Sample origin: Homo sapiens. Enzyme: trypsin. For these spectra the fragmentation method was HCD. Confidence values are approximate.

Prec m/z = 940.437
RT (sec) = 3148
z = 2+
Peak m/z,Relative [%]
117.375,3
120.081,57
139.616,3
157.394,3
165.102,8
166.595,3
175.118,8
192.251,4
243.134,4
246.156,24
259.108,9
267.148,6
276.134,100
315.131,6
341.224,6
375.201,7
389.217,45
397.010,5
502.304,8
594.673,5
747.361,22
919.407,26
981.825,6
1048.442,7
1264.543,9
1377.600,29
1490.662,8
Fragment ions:
175.118 → y1 +R
246.156 → y2 +A
375.201 → y3 +E
747.361 → y5 +WW
919.407 → y7 +GD
1048.442 → y8 +E
1377.600 → y11 +NNT
1490.662 → y12 +I
276.134 → b2 +FQ
389.217 → b3 +I
502.304 → b4 +I
259.108 → b2-NH3
120.081 → immonium F
Putative peptide: FQIINNTEGDWWEAR via the M+1 peak
Certainty: fairly high
Calculated mass: 1877.8697 Da | Matched intensity: 83% | Cleavages seen: 9 of 14 | Protein: Tyrosine-protein kinase Yes (YES1, P07947) | Precursor neutral mass: 1878.859 Da (M+1 peak)